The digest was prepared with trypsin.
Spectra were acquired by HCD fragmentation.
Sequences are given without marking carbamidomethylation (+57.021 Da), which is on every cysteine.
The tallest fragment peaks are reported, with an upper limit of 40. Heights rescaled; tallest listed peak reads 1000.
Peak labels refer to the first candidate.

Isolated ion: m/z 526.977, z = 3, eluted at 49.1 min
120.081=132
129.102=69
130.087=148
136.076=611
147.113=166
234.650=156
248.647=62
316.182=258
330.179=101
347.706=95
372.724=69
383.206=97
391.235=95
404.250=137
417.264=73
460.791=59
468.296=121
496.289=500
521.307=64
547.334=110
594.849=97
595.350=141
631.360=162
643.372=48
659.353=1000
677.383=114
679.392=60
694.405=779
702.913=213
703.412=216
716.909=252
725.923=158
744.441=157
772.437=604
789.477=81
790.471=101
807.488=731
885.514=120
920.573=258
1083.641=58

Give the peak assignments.
m/z 147.113: y1 +K
m/z 391.235: y3 +PF
m/z 547.334: y4 +R
m/z 694.405: y5 +F
m/z 347.706: y5^2
m/z 807.488: y6 +L
m/z 404.250: y6^2
m/z 920.573: y7 +L
m/z 460.791: y7^2
m/z 1083.641: y8 +Y
m/z 383.206: b3 +PRE
m/z 496.289: b4 +L
m/z 248.647: b4^2
m/z 659.353: b5 +Y
m/z 330.179: b5^2
m/z 772.437: b6 +L
m/z 885.514: b7 +L
m/z 594.849: b9^2 +FR
m/z 643.372: b10^2 +P
m/z 716.909: b11^2 +F
m/z 129.102: y1-H2O
m/z 130.087: y1-NH3
m/z 677.383: y5-NH3
m/z 790.471: y6-NH3
m/z 468.296: a4
m/z 631.360: a5
m/z 744.441: a6
m/z 521.307: parent-NH3^3
m/z 417.264: LFR internal
m/z 120.081: F immonium
m/z 136.076: Y immonium
m/z 595.350: b9^2 isotope

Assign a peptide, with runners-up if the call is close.
PRELYLLFRPFK, almost certain, 99%

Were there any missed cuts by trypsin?
1 left uncut: after R2.

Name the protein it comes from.
RNA-binding protein with multiple splicing (RBPMS, Q93062), residues 37 to 48; number of other genes with the same peptide: 1.

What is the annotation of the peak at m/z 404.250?
The signal at m/z 404.250 corresponds to y6^2, namely the last 6 residues (LFRPFK), charge 2+.